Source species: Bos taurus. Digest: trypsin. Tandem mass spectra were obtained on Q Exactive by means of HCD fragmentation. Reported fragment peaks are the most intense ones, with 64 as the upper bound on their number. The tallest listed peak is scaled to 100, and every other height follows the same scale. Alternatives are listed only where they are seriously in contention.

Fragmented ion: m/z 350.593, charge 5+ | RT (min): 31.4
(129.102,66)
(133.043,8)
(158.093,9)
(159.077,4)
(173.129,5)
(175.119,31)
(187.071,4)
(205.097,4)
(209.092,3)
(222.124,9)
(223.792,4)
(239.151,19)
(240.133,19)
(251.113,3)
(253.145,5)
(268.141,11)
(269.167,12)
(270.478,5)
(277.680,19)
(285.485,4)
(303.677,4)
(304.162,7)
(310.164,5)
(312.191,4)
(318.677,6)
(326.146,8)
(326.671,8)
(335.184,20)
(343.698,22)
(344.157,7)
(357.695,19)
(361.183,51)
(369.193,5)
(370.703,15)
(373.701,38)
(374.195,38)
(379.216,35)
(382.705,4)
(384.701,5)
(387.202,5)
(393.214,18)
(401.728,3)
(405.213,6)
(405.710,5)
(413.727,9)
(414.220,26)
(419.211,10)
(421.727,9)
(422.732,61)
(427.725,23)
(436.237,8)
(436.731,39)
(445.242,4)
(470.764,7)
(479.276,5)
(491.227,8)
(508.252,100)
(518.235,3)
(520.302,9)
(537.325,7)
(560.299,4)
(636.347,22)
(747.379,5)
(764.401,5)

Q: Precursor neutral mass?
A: The neutral mass is 1747.929 Da, from (m/z − 1.00728) × 5.

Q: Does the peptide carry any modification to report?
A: Yes (carbamidomethylation on C5).

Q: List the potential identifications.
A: QRLRC(+57.02)ASIQKFGER 0.99

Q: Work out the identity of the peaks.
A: 133.043 is immonium C(cam) | 158.093 is y1-NH3 | 159.077 is internal AS | 175.119 is y1 | 187.071 is internal GE | 205.097 is internal FG | 268.141 is b2-NH3 | 269.167 is b4-NH3^2 | 277.680 is b4^2 | 304.162 is y2 | 310.164 is y5-NH3^2 | 318.677 is y5^2 | 344.157 is y3-NH3 | 357.695 is b5^2 | 361.183 is y3 | 373.701 is y6-H2O^2 | 374.195 is y6-NH3^2 | 382.705 is y6^2 | 384.701 is b6-NH3^2 | 393.214 is b6^2 | 427.725 is b7-H2O^2 | 436.731 is b7^2 | 491.227 is y4-NH3 | 508.252 is y4 | 537.325 is b4-NH3 | 636.347 is y5 | 747.379 is y6-NH3 | 764.401 is y6

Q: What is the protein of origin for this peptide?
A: Albumin (ALB, P02769), residues 219 to 232.

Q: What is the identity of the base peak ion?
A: m/z 508.252 is y4: the last 4 residues (FGER), charge 1+.